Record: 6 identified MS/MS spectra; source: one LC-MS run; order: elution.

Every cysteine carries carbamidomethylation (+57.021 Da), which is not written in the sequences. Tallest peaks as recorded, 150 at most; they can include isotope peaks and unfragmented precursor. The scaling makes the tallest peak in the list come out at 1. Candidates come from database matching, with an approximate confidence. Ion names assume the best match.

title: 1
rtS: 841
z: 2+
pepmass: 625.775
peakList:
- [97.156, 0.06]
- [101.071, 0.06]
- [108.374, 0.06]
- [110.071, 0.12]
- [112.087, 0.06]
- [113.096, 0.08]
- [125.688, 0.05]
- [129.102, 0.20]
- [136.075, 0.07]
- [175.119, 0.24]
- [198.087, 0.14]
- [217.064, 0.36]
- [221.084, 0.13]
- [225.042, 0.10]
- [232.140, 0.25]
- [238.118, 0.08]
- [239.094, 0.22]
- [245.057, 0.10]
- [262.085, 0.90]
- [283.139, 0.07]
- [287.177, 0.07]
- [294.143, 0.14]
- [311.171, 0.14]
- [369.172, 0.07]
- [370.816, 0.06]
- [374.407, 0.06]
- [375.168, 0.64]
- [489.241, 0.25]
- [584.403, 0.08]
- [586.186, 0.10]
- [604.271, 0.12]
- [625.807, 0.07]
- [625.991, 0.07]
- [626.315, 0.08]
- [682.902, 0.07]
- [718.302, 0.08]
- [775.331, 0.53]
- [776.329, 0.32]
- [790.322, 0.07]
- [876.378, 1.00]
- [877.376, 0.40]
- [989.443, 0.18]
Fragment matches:
175.119,y1 +R
232.140,y2 +G
489.241,y4 +QE
604.271,y5 +D
775.331,y7 +GN
876.378,y8 +T
262.085,b2 +M[Oxidation]N
375.168,b3 +L
198.087,b2-CH4SO
245.057,b2-NH3
311.171,b3-CH4SO
101.071,imm(Q)
112.087,imm(R-NH3)
776.329,y7 isotope
877.376,y8 isotope
Best match: M[Oxidation]NLTGNDQEGR
ID confidence: confident, 99%
Chemical formula: C47H79N17O21S
Monoisotopic mass: 1249.5357 Da
Protein: MAX gene-associated protein (MGA, Q8IWI9)
Precursor neutral mass: 1249.535 Da

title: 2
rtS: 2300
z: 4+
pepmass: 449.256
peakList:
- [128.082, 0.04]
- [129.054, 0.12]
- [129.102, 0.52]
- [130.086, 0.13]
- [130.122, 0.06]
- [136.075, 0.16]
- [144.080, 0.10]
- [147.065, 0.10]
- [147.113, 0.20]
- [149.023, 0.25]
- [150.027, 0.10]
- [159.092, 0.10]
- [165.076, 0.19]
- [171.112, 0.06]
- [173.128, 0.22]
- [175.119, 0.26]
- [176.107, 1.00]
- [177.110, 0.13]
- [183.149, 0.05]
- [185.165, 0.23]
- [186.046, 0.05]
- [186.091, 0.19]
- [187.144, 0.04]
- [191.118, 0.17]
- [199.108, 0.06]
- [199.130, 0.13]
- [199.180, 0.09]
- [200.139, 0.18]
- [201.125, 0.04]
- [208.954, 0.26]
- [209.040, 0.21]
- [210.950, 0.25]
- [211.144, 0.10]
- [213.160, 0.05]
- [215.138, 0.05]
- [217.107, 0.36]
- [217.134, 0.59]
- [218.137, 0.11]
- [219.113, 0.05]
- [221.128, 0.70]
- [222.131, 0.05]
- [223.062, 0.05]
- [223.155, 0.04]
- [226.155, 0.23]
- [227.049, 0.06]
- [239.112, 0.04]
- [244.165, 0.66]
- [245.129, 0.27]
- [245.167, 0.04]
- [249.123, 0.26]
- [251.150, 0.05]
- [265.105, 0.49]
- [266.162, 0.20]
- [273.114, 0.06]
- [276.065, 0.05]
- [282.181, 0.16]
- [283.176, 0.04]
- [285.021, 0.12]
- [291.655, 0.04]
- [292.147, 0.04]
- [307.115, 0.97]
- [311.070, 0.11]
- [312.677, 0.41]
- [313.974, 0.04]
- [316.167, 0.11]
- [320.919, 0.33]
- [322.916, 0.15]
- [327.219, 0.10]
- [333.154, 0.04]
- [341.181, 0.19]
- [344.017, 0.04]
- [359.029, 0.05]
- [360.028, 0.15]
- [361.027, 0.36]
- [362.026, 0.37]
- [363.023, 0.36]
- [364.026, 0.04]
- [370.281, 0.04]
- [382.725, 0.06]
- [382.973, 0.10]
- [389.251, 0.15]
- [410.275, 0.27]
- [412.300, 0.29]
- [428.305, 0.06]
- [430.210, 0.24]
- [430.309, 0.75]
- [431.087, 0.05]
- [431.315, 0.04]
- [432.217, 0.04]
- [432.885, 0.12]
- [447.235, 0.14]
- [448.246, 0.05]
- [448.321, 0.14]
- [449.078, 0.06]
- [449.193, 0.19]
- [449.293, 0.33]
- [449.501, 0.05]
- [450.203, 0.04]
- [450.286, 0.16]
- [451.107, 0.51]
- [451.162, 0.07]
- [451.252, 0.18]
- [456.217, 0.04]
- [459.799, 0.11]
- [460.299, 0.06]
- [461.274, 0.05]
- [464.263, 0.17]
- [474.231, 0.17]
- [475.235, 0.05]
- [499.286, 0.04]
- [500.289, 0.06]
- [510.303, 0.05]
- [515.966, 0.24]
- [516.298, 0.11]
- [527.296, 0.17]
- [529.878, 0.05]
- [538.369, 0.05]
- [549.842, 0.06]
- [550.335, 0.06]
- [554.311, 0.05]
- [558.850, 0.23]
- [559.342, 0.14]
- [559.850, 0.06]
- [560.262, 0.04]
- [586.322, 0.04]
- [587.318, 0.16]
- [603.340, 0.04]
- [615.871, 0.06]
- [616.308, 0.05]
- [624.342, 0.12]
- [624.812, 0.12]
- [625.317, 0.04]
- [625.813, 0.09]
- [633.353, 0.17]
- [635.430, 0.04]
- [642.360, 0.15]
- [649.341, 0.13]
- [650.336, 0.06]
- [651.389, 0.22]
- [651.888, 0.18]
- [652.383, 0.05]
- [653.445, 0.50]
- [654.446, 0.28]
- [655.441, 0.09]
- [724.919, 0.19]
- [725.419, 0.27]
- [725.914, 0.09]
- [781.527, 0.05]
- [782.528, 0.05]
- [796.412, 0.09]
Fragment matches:
147.113,y1 +K
244.165,y2 +P
653.445,y6
327.219,y6(2+)
781.527,y7 +K
459.799,y8(2+) +H
558.850,y10(2+) +PT
615.871,y11(2+) +N
651.389,y12(2+) +A
724.919,y13(2+) +F
515.966,y14(3+) +P
249.123,b2 +FT
451.252,b12(3+)
129.102,y1-H2O
130.086,y1-NH3
226.155,y2-H2O
549.842,y10-H2O(2+)
550.335,y10-NH3(2+)
221.128,a2
222.131,a2 isotope
245.167,y2 isotope
460.299,y8(2+) isotope
516.298,y14(3+) isotope
651.888,y12(2+) isotope
654.446,y6 isotope
725.419,y13(2+) isotope
725.914,y13(2+) 2nd isotope
782.528,y7 isotope
Best match: FTPFANPTHKPLAKPK
ID confidence: confident, 99%
Chemical formula: C86H132N22O20
Monoisotopic mass: 1792.9988 Da
Protein: SWI/SNF-related matrix-associated actin-dependent regulator of chromatin subfamily A-like protein 1 (SMARCAL1, Q9NZC9)
Precursor neutral mass: 1792.995 Da

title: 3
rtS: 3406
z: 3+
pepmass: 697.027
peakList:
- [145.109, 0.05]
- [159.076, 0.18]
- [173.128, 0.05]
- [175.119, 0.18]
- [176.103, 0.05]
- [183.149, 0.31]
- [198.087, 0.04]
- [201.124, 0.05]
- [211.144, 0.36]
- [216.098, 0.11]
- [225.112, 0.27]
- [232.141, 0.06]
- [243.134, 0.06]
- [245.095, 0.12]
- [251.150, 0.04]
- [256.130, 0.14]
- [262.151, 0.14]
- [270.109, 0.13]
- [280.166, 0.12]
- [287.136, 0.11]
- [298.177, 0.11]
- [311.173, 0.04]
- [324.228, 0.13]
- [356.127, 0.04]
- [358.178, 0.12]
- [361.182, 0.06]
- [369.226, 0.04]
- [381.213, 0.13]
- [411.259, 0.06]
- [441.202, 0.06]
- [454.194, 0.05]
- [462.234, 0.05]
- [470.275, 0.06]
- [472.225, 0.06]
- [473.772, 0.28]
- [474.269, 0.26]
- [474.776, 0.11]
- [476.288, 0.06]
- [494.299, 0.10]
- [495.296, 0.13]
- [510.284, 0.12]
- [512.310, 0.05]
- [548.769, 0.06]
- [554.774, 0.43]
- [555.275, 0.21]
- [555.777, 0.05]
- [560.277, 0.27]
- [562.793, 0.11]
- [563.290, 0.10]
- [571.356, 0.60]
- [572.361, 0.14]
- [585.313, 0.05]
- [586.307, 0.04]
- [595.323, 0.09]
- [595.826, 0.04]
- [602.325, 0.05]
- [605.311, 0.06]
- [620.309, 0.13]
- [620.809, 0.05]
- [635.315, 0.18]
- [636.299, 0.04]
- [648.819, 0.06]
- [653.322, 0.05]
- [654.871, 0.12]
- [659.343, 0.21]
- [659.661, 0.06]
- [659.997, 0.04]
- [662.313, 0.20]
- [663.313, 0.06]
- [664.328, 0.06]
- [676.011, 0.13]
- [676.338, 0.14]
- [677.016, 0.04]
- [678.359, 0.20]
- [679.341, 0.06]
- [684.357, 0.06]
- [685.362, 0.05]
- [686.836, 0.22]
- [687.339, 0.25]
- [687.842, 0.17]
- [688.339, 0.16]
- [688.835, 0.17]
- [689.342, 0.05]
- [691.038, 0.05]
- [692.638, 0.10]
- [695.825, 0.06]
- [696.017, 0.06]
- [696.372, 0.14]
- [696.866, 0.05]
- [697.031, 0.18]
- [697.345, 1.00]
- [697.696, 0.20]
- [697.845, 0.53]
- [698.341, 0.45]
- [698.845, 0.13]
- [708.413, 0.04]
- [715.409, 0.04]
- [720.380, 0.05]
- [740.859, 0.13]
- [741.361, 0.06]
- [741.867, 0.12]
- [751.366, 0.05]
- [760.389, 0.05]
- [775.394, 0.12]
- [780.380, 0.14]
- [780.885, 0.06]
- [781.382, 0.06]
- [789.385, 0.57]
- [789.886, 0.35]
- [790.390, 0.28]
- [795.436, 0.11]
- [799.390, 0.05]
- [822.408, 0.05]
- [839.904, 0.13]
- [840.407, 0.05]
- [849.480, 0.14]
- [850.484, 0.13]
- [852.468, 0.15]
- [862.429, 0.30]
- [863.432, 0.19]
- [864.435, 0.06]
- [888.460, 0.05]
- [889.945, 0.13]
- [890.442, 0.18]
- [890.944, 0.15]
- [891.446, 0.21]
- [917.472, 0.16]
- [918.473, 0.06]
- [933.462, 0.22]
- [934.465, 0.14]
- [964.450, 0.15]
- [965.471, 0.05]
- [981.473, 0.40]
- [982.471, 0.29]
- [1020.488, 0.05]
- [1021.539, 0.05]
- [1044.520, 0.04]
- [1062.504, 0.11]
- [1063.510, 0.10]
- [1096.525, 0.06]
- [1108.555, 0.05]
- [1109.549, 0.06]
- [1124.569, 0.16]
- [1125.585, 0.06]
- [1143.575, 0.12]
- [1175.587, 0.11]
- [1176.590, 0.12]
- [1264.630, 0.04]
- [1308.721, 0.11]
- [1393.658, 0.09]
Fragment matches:
175.119,y1 +R
262.151,y2 +S
571.356,y5 +PLV
708.413,y6 +H
795.436,y7 +S
852.468,y8 +G
1124.569,y11 +GSQ
562.793,y11(2+)
620.309,y12(2+) +N[Deamidated]
648.819,y13(2+) +G
740.859,y15(2+) +SP
789.385,y16(2+) +P
839.904,y17(2+) +T
211.144,b2 +LP
324.228,b3 +L
411.259,b4 +S
512.310,b5 +T
1109.549,b12
688.835,y14-NH3(2+)
780.380,y16-H2O(2+)
494.299,b5-H2O
799.390,b17-H2O(2+)
183.149,a2
697.031,precursor(3+)
270.109,int PGN[Deamidated]
280.166,int PLS-H2O
298.177,int PLS
454.194,int PSPGN[Deamidated]
563.290,y11(2+) isotope
572.361,y5 isotope
620.809,y12(2+) isotope
689.342,y14-NH3(2+) isotope
741.361,y15(2+) isotope
780.885,y16-H2O(2+) isotope
781.382,y16-H2O(2+) 2nd isotope
789.886,y16(2+) isotope
790.390,y16(2+) 2nd isotope
840.407,y17(2+) isotope
Best match: LPLSTPSPGN[Deamidated]GSQGSHPLVSR
ID confidence: confident, 99%
Chemical formula: C89H145N27O31
Monoisotopic mass: 2088.0600 Da
Protein: Ubinuclein-2 (UBN2, Q6ZU65)
Precursor neutral mass: 2088.059 Da

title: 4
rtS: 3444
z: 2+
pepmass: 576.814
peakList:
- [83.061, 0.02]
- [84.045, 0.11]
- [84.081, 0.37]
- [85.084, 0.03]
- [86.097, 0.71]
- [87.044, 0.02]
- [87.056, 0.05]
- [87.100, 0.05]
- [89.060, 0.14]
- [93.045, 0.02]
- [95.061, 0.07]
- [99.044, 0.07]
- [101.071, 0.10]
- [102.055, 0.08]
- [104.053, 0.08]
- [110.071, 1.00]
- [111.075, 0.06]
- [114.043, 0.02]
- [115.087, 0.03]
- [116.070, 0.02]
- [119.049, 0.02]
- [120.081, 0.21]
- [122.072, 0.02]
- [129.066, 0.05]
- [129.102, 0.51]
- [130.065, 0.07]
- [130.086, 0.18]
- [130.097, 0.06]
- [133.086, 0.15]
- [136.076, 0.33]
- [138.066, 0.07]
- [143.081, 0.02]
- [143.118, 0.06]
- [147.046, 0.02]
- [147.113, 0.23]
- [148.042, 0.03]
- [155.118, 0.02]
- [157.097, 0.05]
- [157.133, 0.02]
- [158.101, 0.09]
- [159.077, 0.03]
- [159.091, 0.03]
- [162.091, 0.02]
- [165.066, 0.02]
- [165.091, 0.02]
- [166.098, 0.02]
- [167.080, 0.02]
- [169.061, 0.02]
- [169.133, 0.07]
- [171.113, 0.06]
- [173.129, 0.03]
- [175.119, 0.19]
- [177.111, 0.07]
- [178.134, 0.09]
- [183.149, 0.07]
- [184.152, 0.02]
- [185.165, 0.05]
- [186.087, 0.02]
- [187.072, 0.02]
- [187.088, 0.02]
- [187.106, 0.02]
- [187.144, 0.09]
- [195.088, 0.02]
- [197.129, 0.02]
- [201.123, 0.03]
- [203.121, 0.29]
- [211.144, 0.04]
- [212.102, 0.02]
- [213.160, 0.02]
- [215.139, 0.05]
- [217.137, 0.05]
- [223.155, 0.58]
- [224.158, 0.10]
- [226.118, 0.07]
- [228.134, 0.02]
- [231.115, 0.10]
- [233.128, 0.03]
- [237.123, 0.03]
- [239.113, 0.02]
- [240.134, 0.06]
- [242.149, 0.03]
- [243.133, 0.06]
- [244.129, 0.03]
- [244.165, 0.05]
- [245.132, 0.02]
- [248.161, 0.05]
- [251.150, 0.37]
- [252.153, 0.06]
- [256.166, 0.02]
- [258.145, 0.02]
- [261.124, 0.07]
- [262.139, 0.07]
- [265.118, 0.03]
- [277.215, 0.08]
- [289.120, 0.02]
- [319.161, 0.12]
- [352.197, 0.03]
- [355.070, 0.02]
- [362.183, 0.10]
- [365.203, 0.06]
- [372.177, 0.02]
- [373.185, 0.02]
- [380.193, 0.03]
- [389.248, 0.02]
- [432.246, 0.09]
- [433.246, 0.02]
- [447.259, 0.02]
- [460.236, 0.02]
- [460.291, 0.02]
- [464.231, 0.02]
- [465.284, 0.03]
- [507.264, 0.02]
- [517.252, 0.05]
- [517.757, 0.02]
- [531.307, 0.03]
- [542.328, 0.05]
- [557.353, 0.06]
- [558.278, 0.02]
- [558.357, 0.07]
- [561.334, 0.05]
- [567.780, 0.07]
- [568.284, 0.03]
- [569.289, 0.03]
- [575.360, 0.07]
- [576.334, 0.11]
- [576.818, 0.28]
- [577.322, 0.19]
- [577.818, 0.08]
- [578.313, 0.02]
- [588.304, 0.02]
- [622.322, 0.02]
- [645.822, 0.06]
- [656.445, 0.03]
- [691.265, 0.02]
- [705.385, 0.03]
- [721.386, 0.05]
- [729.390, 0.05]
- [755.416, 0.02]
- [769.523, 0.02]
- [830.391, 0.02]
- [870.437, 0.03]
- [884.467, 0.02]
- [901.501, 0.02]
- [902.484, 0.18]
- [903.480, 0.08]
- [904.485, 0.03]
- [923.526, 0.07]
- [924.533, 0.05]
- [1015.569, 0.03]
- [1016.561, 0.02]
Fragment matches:
147.113,y1 +K
262.139,y2 +D
319.161,y3 +G
432.246,y4 +L
531.307,y5 +V
902.484,y8 +EIQ[Deamidated]
1015.569,y9 +I
251.150,b2 +HI
380.193,b3 +E
622.322,b5 +IQ[Deamidated]
721.386,b6 +V
129.102,y1-H2O
130.086,y1-NH3
244.129,y2-H2O
884.467,y8-H2O
362.183,b3-H2O
223.155,a2
352.197,a3
576.818,precursor(2+)
372.177,int EIQ[Deamidated]
84.045,imm(E-H2O)
84.081,imm(K-NH3)
86.097,imm(L/I)
102.055,imm(E)
110.071,imm(H)
85.084,imm(K-NH3) isotope
87.100,imm(L/I) isotope
111.075,imm(H) isotope
224.158,a2 isotope
252.153,b2 isotope
433.246,y4 isotope
577.322,precursor(2+) isotope
903.480,y8 isotope
904.485,y8 2nd isotope
Best match: HIEIQ[Deamidated]VLGDK
ID confidence: confident, 99%
Chemical formula: C51H85N13O17
Monoisotopic mass: 1151.6186 Da
Protein: Propionyl-CoA carboxylase alpha chain, mitochondrial (PCCA, P05165)
Precursor neutral mass: 1151.613 Da

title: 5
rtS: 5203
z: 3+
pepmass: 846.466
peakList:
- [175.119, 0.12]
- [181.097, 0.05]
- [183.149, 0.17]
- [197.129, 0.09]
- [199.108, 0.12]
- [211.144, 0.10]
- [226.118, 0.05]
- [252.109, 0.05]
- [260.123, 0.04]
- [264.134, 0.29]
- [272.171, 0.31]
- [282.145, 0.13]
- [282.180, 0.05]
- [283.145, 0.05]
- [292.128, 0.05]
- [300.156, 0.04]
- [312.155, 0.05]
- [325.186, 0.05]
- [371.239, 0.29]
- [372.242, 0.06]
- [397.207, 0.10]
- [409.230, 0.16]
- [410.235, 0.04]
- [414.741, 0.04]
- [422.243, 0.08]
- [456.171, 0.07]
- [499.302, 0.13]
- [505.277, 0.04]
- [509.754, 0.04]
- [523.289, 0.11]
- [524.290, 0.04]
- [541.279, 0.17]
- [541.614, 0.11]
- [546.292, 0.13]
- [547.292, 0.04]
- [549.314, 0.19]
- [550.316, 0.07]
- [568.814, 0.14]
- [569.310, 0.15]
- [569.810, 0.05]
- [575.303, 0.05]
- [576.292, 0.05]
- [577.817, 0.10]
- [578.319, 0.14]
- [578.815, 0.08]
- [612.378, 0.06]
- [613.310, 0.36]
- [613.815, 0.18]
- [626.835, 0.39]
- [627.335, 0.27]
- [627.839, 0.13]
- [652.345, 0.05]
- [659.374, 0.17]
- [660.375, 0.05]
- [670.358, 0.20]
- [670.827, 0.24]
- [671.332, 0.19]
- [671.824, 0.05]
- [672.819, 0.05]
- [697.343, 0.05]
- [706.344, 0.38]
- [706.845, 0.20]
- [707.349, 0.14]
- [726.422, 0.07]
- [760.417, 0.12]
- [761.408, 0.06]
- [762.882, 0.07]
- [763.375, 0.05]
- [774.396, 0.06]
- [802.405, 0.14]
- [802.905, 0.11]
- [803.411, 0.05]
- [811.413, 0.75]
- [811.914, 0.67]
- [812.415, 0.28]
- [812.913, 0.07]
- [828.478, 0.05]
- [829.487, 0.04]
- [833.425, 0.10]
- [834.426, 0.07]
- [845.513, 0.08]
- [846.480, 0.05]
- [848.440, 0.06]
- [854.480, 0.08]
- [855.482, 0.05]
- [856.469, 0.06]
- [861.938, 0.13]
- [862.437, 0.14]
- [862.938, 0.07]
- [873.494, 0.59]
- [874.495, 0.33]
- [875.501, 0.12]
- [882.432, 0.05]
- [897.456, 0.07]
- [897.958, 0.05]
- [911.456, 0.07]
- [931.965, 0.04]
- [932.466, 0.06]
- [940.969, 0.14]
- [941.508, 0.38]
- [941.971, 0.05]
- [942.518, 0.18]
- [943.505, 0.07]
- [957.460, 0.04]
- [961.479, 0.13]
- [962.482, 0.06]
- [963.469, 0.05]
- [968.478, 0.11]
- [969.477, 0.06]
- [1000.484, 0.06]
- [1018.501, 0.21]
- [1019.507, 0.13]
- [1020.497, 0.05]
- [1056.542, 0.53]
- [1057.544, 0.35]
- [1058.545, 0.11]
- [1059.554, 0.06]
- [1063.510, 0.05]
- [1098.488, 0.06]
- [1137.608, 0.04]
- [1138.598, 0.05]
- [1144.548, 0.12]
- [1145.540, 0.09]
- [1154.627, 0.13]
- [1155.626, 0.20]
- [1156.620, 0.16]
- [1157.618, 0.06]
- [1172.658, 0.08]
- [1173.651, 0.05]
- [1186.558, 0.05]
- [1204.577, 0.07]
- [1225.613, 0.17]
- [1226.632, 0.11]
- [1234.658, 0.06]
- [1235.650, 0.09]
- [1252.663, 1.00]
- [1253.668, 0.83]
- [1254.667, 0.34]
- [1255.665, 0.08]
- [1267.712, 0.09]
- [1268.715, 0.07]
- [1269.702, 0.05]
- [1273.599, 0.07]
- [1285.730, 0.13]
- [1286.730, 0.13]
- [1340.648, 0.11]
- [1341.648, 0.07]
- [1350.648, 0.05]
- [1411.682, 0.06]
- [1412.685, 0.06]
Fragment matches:
175.119,y1 +R
371.239,y3 +PV
499.302,y4 +Q
612.378,y5 +I
726.422,y6 +N
854.480,y7 +Q
941.508,y8 +S
1056.542,y9 +N[Deamidated]
1155.626,y10 +V
578.319,y10(2+)
1252.663,y11 +P
626.835,y11(2+)
549.314,b5
760.417,b7 +PN
873.494,b8 +L
1172.658,b11 +PTT
1285.730,b12 +L
1137.608,y10-H2O
1138.598,y10-NH3
569.310,y10-H2O(2+)
1234.658,y11-H2O
1235.650,y11-NH3
856.469,b8-NH3
1154.627,b11-H2O
577.817,b11-H2O(2+)
1267.712,b12-H2O
282.145,int PTT-H2O
300.156,int PTT
312.155,int PVN[Deamidated]
325.186,int PNL
422.243,int PNLP
523.289,int PNLPT
283.145,int PTT-H2O isotope
372.242,y3 isotope
524.290,int PNLPT isotope
550.316,b5 isotope
569.810,y10-H2O(2+) isotope
578.815,y10(2+) isotope
627.335,y11(2+) isotope
627.839,y11(2+) 2nd isotope
855.482,y7 isotope
874.495,b8 isotope
875.501,b8 2nd isotope
942.518,y8 isotope
1057.544,y9 isotope
1058.545,y9 2nd isotope
1059.554,y9 3rd isotope
1156.620,y10 isotope
1157.618,y10 2nd isotope
1253.668,y11 isotope
1254.667,y11 2nd isotope
1255.665,y11 3rd isotope
1268.715,b12-H2O isotope
1286.730,b12 isotope
Best match: LAIHNPNLPTTLPVN[Deamidated]SQNIQPVR
ID confidence: confident, 99%
Chemical formula: C112H185N33O34
Monoisotopic mass: 2536.3762 Da
Protein: Krueppel-like factor 5 (KLF5, Q13887)
Precursor neutral mass: 2536.376 Da

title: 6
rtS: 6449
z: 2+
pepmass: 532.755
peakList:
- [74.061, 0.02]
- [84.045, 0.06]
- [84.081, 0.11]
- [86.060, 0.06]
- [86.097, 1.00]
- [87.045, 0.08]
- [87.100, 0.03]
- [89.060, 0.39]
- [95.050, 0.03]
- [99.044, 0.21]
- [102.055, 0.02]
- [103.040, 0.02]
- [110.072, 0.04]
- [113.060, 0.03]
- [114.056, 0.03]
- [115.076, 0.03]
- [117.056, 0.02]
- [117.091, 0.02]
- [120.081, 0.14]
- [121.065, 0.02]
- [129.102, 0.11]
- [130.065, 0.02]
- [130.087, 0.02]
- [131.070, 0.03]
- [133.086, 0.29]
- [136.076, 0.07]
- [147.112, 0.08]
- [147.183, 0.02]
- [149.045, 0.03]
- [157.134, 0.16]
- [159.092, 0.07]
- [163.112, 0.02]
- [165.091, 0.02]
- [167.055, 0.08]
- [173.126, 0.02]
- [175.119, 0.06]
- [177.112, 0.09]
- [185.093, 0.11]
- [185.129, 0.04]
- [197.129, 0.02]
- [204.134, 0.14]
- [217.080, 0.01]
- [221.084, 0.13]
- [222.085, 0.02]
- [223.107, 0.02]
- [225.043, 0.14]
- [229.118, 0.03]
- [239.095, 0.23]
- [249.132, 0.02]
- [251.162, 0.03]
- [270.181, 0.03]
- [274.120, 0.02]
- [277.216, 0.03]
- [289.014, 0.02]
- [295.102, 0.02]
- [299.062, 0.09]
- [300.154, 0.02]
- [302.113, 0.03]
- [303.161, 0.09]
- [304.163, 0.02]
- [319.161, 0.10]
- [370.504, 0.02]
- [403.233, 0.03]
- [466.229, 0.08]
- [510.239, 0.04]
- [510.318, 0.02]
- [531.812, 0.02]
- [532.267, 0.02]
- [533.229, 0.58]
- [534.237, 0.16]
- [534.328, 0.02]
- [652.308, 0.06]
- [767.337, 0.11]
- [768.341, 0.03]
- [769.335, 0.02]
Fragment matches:
147.112,y1 +K
204.134,y2 +G
319.161,y3 +D
466.229,y4 +F
652.308,y5 +W
767.337,y6 +D
114.056,b1 +[Acetyl]-A
185.093,b2 +A
129.102,y1-H2O
130.087,y1-NH3
86.060,a1
270.181,a3
300.154,int AID
84.081,imm(K-NH3)
86.097,imm(L/I)
120.081,imm(F)
159.092,imm(W)
87.100,imm(L/I) isotope
768.341,y6 isotope
Best match: [Acetyl]-AAIDWFDGK
ID confidence: confident, 99%
Chemical formula: C50H69N11O15
Monoisotopic mass: 1063.4975 Da
Precursor neutral mass: 1063.495 Da

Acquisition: The sample under study is from Homo sapiens. Experimental condition: strain: SNU175. Proteins were cut into peptides with trypsin. MS2 fragmentation method: HCD.